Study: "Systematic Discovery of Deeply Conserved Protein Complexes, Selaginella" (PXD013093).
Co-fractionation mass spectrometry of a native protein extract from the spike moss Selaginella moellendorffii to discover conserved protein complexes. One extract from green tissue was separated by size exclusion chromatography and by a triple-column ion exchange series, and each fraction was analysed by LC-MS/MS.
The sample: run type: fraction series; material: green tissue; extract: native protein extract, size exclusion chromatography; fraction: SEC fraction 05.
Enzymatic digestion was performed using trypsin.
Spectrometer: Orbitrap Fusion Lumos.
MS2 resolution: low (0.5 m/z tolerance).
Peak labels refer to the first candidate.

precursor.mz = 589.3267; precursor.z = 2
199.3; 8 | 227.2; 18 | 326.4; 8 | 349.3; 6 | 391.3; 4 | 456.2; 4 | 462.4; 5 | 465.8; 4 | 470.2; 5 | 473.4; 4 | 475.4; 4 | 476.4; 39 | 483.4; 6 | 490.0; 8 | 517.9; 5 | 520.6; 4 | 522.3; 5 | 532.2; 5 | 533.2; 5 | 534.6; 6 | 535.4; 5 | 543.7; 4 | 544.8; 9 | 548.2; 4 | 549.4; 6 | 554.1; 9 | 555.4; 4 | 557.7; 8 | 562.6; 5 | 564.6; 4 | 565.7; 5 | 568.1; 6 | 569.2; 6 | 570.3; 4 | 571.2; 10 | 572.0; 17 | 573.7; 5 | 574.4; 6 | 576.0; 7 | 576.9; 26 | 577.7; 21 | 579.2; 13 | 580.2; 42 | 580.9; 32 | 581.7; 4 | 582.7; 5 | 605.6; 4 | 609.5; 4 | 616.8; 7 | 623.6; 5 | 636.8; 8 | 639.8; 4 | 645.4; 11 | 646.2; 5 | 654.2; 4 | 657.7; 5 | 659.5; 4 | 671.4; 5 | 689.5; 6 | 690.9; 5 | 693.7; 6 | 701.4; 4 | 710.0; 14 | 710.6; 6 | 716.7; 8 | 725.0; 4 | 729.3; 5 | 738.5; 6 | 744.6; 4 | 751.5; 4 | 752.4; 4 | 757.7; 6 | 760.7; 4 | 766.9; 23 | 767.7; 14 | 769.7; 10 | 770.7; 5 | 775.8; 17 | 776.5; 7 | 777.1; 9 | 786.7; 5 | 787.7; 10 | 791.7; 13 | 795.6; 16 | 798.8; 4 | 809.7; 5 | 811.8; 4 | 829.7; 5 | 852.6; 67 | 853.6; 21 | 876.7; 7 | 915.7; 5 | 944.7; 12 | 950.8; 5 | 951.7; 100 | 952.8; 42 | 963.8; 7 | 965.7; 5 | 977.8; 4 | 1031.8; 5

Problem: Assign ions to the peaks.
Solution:
199.3  a2
227.2  b2
326.4  b3
349.3  y3
462.4  y4
476.4  y9++
580.2  precursor-H2O++
609.5  y5
738.5  y6
795.6  y7
829.7  b8
852.6  y8
853.6  y8 isotope
944.7  b9
951.7  y9
952.8  y9 isotope
1031.8  b10

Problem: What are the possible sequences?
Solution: LLVGGEFIDSK
Conf.: 99%

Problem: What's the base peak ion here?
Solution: m/z 951.7 is assigned as y9, that is, the last 9 residues (VGGEFIDSK), charge 1+.

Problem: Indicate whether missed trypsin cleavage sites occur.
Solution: No missed sites.

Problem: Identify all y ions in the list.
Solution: y3, y4, y5, y6, y7, y8 and y9.

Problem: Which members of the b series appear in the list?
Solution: b2, b3, b8, b9 and b10.